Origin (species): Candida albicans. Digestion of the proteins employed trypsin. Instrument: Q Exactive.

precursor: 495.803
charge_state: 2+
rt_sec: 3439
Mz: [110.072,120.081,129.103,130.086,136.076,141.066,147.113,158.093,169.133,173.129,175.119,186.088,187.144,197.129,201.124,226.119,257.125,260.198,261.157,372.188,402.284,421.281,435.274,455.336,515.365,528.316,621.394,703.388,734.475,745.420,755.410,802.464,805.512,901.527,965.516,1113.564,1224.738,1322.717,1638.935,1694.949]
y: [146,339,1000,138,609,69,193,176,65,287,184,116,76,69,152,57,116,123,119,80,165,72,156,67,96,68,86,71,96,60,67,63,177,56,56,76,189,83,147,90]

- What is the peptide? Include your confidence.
  NAAIFTILK
ID confidence: very strong, 99%

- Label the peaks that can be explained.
  Imm-F = 120.081, y(1)-H2O = 129.103, y(1)-NH3 = 130.086, y(1) = 147.113, a(2) = 158.093, b(2) = 186.088, b(3) = 257.125, y(2) = 260.198, y(5) = 621.394, y(6) = 734.475, y(7) = 805.512

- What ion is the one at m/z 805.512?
  Peak m/z 805.512 -> y(7): the last 7 residues (AIFTILK), charge 1+.